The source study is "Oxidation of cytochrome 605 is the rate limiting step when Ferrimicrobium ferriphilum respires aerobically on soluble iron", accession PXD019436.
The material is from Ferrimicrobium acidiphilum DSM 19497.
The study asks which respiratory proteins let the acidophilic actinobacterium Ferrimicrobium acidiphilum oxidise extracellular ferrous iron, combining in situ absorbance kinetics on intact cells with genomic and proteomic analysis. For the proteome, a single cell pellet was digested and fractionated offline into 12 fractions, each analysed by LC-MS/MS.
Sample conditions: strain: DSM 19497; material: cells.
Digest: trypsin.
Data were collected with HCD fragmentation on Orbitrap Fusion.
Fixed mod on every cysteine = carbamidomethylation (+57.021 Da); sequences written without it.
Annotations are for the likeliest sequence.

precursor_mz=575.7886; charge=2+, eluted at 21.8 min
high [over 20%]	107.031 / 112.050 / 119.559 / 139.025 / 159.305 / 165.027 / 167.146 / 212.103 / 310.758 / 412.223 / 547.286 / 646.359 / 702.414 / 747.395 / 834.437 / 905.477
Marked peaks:
547.286  y5
646.359  y6
747.395  y7
834.437  y8
905.477  y9
Possible sequences:
1. SSAASTVGQ(+0.98)VSR, 0.85
2. anything else, 0.15
Precursor mass error: +0.1 ppm | Cleavages seen: 5 of 11 | Protein match: DUF4232 domain-containing protein (FEAC_03240, A0A0D8FYV9) | Organism: Ferrimicrobium acidiphilum | Residues the ladder does not order: S1-A3, G8-R12